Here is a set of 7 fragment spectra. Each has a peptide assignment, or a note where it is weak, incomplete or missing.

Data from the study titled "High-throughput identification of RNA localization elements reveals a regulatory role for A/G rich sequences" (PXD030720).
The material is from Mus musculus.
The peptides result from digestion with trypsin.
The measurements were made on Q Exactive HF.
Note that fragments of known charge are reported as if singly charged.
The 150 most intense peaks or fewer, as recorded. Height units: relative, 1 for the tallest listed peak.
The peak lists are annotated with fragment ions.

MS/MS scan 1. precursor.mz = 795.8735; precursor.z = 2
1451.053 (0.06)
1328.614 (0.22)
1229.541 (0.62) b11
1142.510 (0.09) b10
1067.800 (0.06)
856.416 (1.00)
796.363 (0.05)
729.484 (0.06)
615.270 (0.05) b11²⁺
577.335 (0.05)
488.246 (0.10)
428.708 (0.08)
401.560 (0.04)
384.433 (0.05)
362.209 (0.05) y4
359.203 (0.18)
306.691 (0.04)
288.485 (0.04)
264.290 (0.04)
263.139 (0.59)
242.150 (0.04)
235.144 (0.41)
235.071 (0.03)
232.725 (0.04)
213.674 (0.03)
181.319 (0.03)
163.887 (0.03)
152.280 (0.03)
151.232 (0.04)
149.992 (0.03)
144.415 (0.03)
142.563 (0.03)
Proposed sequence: NKANGYTTEYSASGK
Assignment confidence: 60%
Next best: something else (40%)
Neutral mass: 1589.732 Da

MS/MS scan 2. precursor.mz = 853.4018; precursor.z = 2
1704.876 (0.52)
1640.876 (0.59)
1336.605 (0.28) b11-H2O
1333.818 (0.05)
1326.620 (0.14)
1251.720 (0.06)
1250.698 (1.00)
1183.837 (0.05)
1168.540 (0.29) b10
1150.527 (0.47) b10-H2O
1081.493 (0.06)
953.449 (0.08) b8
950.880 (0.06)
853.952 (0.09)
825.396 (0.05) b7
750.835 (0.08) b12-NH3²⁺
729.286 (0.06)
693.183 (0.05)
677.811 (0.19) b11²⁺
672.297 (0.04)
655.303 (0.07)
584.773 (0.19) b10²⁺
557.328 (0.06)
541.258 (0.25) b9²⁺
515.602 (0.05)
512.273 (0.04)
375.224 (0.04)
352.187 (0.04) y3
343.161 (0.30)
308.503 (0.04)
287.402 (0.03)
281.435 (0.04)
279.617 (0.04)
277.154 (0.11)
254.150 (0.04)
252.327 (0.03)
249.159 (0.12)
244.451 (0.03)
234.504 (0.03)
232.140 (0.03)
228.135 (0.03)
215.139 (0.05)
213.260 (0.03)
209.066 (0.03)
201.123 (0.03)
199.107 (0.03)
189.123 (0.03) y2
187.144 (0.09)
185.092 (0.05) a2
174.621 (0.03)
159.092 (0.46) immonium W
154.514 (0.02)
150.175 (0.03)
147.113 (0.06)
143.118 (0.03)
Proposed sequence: DPSFLHQQQSWYLG
Assignment confidence: 90%
Bonds covered: 6 of 13; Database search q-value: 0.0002; Neutral mass: 1704.789 Da; Order not shown by the fragments: D1-Q7, L13-G14

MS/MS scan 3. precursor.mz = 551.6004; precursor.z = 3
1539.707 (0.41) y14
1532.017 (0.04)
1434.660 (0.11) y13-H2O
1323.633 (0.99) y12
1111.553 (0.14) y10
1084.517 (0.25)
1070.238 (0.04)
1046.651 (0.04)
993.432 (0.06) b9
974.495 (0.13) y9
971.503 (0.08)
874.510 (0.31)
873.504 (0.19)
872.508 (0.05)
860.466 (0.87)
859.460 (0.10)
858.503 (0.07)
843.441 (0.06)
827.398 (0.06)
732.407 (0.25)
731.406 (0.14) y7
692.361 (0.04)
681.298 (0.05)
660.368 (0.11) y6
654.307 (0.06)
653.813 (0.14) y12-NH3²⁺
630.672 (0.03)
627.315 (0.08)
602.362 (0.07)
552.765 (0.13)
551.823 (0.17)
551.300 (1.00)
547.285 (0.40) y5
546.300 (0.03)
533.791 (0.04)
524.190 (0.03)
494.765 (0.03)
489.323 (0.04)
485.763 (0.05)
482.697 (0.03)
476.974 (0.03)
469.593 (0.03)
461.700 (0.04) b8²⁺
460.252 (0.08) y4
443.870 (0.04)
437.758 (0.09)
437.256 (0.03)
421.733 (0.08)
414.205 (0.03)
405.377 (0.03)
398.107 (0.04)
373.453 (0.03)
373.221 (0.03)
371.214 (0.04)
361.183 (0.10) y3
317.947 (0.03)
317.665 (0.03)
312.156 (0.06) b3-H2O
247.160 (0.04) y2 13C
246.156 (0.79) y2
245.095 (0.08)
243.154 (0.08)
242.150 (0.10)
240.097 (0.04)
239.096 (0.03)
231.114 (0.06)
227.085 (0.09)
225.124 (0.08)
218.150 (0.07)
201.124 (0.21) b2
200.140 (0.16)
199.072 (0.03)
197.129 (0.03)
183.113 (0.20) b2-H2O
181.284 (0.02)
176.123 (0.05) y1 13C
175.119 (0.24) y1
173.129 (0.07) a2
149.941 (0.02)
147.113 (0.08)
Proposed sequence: LSEPDHNEALSVDAR
Assignment confidence: 99%
Bonds covered: 12 of 14; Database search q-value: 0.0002; Neutral mass: 1651.779 Da; Order not shown by the fragments: P4-D5, N7-E8

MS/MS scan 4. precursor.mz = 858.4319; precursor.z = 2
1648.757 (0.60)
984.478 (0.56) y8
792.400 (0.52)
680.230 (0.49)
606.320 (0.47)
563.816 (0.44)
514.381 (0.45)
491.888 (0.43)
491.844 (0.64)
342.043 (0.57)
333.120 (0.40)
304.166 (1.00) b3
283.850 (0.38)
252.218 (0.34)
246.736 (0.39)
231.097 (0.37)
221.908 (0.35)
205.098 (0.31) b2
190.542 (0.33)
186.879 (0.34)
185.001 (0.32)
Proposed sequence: FGVVTEVVM[+15.9949]IYDAEK
Assignment confidence: 60%
Next best: something else (40%)
Neutral mass: 1714.849 Da

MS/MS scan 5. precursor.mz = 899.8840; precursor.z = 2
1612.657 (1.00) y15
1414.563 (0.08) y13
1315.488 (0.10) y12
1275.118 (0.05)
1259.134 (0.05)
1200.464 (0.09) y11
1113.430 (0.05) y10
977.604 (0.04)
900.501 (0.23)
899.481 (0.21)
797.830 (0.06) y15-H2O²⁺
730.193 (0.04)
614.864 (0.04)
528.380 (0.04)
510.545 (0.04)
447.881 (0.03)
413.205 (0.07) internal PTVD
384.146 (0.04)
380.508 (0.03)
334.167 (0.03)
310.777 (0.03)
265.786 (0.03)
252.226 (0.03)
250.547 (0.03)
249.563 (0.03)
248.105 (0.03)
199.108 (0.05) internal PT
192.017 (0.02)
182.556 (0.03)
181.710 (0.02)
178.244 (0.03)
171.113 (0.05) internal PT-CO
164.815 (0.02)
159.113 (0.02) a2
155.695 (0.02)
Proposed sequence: SVPTVDSGNEDDDSSFK
Assignment confidence: 90%
Bonds covered: 5 of 16; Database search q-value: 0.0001; Neutral mass: 1797.753 Da; Order not shown by the fragments: S1-V2, P3-T4, G8-K17

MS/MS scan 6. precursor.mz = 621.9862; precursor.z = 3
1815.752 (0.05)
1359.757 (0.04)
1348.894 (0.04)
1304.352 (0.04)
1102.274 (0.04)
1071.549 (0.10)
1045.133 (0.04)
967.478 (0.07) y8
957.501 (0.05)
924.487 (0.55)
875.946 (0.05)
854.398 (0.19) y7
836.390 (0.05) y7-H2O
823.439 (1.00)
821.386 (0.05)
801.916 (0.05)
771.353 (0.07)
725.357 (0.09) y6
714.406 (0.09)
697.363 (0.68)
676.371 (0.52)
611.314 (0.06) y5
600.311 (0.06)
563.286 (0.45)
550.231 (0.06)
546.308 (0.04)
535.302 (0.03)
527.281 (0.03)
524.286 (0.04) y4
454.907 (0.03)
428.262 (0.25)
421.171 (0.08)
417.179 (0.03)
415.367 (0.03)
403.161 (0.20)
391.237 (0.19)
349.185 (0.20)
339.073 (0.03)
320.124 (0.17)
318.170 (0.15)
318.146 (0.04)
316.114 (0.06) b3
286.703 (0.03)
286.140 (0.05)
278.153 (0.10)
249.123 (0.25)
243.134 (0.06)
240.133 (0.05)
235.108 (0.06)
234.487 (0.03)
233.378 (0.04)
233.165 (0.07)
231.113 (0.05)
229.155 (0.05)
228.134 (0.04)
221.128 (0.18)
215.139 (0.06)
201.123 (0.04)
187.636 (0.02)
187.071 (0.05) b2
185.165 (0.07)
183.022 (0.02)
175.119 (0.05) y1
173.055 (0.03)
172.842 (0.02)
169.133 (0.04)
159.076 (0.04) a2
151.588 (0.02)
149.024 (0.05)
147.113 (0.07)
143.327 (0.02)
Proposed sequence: GEEIVQQLIENSTTFR
Assignment confidence: 90%
Bonds covered: 8 of 15; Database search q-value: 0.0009; Neutral mass: 1862.937 Da; Order not shown by the fragments: G1-E2, I4-L8, T13-F15

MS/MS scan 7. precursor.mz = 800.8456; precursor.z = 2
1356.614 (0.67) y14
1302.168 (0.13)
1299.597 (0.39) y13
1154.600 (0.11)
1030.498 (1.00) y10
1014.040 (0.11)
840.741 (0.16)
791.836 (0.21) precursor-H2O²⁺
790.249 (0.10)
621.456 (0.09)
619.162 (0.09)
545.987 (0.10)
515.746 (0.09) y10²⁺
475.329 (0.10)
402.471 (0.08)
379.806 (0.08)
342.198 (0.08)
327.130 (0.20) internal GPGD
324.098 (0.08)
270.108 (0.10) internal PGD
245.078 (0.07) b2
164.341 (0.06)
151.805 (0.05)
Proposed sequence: DEGPGDPSQEAGTQGR
Assignment confidence: 60%
Next best: something else (40%)
Neutral mass: 1599.677 Da